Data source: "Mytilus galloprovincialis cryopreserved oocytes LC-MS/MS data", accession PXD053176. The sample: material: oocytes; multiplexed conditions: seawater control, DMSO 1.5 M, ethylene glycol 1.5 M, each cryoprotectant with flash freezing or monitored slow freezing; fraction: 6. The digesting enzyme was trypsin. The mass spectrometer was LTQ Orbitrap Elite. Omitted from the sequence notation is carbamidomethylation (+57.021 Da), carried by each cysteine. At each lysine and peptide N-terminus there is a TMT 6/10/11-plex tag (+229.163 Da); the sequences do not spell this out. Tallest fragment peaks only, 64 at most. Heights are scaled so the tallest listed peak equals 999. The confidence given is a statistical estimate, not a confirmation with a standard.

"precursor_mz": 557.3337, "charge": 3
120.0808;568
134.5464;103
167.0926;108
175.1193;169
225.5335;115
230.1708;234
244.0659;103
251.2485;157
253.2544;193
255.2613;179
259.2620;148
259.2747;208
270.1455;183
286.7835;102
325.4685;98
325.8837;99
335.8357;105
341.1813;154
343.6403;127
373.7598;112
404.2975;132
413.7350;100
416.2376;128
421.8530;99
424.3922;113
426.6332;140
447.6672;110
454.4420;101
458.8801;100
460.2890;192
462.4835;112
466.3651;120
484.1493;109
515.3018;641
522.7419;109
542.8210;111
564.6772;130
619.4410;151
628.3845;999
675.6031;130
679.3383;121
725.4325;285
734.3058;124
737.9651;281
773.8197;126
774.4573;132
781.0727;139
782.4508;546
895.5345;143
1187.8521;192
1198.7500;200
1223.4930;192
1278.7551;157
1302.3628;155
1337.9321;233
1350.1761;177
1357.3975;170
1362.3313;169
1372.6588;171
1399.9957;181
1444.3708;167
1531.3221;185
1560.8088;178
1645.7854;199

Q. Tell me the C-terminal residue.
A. Arginine, R.

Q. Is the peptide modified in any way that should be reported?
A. None.

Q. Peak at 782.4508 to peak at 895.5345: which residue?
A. gap=113.0837; residue=leucine or isoleucine (L/I); residue mass=113.0841

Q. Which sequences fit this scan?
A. EGVIFIGPPATAIR
Conf.: high

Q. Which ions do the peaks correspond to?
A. [(120.0808, "immonium F"), (175.1193, "y1"), (230.1708, "intact tag"), (270.1455, "internal PAT"), (341.1813, "internal PATA"), (416.2376, "b2"), (460.2890, "y4"), (515.3018, "b3"), (628.3845, "b4"), (725.4325, "y7"), (782.4508, "y8"), (895.5345, "y9")]

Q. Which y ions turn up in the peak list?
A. y1, y4, y7, y8 and y9.

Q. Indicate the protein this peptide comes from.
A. 3-methylcrotonyl-CoA carboxylase alpha subunit (MGAL_10B020298, A0A8B6HQN1), residues 136 to 149.

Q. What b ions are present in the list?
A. b2, b3 and b4.